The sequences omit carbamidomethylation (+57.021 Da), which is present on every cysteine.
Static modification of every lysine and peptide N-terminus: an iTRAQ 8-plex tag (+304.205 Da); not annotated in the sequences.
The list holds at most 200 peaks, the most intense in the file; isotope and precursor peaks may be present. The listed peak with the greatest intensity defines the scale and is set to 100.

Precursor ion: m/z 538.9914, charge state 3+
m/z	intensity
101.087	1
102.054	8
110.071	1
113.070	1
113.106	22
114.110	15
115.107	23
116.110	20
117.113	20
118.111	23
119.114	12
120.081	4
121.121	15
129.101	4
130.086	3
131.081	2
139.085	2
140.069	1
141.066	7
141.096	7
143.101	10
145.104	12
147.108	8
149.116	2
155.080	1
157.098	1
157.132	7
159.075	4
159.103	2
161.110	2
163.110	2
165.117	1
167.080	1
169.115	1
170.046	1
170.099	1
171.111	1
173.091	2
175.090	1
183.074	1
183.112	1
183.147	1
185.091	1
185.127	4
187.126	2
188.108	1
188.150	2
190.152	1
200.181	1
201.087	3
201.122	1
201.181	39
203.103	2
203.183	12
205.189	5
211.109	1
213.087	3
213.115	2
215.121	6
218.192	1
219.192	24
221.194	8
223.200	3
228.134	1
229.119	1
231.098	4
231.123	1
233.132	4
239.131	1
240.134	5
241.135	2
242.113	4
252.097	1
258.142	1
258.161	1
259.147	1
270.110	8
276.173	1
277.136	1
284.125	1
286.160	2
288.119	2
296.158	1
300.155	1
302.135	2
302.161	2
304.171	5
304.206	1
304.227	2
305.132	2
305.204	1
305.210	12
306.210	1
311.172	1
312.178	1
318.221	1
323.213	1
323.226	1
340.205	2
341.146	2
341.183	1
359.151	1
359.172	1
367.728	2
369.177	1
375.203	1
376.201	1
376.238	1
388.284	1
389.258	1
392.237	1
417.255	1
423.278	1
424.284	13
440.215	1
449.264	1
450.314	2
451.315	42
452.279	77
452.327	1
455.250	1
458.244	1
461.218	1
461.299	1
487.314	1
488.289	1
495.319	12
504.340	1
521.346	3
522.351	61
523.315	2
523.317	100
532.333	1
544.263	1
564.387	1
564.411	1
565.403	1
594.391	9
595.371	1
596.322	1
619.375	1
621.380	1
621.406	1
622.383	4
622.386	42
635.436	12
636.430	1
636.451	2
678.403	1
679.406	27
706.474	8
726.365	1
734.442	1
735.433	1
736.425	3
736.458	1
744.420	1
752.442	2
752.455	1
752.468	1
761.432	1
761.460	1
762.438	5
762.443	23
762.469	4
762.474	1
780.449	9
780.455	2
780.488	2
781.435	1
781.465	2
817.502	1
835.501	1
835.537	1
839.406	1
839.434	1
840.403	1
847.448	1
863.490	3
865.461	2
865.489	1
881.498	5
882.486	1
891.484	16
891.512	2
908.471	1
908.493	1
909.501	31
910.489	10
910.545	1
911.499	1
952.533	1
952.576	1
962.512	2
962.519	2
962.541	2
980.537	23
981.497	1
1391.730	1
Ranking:
1. FAVGTEAIAK (confidence 99%)
Theoretical neutral mass: 1613.9602 Da; Precursor mass error: -4.9 ppm; Explained intensity: 70%; Backbone bonds with an ion: 9 of 9
Labelled peaks: 102.054: immonium E | 113.106: tag reporter | 114.110: tag reporter | 115.107: tag reporter | 116.110: tag reporter | 117.113: tag reporter | 118.111: tag reporter | 119.114: tag reporter | 121.121: tag reporter | 129.101: int VG-CO | 131.081: int GT-CO | 141.066: int GT-H2O | 157.098: int VG | 157.132: int AI-CO | 159.075: int GT | 171.111: int AV | 173.091: int EA-CO | 183.074: int EA-H2O | 185.127: int AI | 201.087: int EA | 203.103: int TE-CO | 213.087: int TE-H2O | 228.134: int AVG | 231.098: int TE | 240.134: int VGT-H2O | 258.142: int VGT | 270.110: int GTE-H2O | 284.125: int TEA-H2O | 288.119: int GTE | 302.135: int TEA | 305.210: whole tag | 318.221: y3++ | 424.284: a1 | 451.315: y1 | 452.279: b1 | 488.289: y7-H2O++ | 495.319: a2 | 504.340: y2-H2O | 522.351: y2 | 523.317: b2 | 594.391: a3 | 622.386: b3 | 635.436: y3 | 679.406: b4 | 706.474: y4 | 752.455: a5 | 762.443: b5-H2O | 780.455: b5 | 781.465: b5 isotope | 817.502: y5-H2O | 881.498: a6 | 891.484: b6-H2O | 909.501: b6 | 952.533: a7 | 962.519: b7-H2O | 980.537: b7

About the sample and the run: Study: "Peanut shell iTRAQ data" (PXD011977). The sample was taken from Arachis hypogaea. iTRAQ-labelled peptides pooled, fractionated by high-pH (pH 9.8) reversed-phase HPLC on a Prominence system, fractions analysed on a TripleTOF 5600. Conditions of this sample: run type: fraction series; material: shell; extract: high-pH reversed-phase peptide fraction; itraq channels: mixed treatment conditions. The proteins were cleaved with trypsin. Instrument used: TripleTOF 5600.